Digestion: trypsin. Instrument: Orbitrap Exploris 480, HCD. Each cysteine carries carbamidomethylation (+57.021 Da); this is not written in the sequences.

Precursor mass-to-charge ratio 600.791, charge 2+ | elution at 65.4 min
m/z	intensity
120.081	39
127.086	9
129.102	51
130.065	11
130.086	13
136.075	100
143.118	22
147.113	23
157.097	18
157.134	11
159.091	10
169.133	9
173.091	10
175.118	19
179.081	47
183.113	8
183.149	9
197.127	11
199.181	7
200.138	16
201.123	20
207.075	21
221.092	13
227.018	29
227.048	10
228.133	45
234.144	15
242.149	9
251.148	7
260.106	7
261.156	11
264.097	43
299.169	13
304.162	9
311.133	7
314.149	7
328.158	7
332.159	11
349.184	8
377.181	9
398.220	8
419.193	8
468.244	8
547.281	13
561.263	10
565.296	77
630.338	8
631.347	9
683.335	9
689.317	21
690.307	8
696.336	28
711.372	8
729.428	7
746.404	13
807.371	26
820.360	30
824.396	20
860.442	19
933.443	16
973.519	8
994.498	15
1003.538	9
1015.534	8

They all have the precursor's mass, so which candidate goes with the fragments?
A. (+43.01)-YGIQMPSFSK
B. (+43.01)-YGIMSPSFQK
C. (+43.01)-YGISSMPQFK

(+43.01)-YGIQMPSFSK, option A.

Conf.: fairly confident
What each peak is: 147.113 y1, 234.144 y2, 468.244 y4, 565.296 y5, 696.336 y6, 824.396 y7, 994.498 y9, 207.075 b1, 264.097 b2, 377.181 b3, 820.360 b7, 129.102 y1-H2O, 130.086 y1-NH3, 547.281 y5-H2O, 807.371 y7-NH3, 179.081 a1, 349.184 a3, 242.149 int IQ, 260.106 int QM, 299.169 int GIQ, 314.149 int PSF-H2O, 332.159 int PSF, 419.193 int PSFS, 120.081 Imm-F, 136.075 Imm-Y